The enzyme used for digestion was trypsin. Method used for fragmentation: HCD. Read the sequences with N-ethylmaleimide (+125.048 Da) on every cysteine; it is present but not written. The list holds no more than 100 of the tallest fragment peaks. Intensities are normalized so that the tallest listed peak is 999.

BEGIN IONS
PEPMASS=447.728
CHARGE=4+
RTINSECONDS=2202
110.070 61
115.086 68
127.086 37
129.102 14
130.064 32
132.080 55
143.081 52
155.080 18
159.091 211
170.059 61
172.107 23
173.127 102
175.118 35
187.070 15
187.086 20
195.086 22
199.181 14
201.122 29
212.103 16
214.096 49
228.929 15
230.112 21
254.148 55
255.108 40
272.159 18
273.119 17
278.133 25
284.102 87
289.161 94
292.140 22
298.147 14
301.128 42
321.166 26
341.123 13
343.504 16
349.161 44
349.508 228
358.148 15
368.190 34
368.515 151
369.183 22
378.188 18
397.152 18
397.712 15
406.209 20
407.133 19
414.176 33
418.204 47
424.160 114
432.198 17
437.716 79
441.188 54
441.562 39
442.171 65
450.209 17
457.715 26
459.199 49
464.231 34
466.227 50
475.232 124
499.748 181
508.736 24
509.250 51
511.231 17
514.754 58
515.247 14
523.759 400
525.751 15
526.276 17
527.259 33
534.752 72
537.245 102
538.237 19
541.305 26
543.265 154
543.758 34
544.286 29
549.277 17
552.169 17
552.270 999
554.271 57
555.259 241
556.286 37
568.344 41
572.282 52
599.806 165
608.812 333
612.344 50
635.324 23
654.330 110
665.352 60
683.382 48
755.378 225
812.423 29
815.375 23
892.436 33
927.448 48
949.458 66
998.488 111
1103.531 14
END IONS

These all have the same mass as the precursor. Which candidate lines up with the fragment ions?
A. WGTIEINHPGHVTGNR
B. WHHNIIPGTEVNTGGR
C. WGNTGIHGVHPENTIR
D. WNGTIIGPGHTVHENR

Pick D, WNGTIIGPGHTVHENR.

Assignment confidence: almost certain, 99%
Annotated peaks: 110.07 imm. H, 127.09 int(GP-CO), 155.08 int(GP), 159.09 imm. W, 173.13 int(TV-CO), 175.12 y1, 195.09 int(GH), 201.12 int(TV), 212.10 int(GPG), 254.15 int(GTI-H2O), 255.11 int(NGT-H2O), 272.16 int(GTI), 273.12 int(NGT), 278.13 y4++, 284.10 b2-NH3, 289.16 y2, 292.14 int(PGH), 298.15 y7+++, 301.13 b2, 341.12 b3-NH3, 349.16 int(GPGH), 349.51 y9+++, 358.15 b3, 368.52 y10+++, 369.18 y6-H2O++, 406.21 y11+++, 418.20 y3, 437.72 y7-H2O++, 441.19 b4-H2O, 442.17 b4-NH3, 459.20 b4, 466.23 y8-H2O++, 475.23 y8++, 514.75 y9-H2O++, 515.25 y9-NH3++, 523.76 y9++, 538.24 y4-NH3, 543.27 y10-H2O++, 543.76 y10-NH3++, 544.29 a5, 552.27 y10++, 554.27 b5-H2O, 555.26 y4, 572.28 b5, 599.81 y11-H2O++, 608.81 y11++, 654.33 y5, 665.35 y12++, 755.38 y6, 892.44 y7, 949.46 y8, 1103.53 y10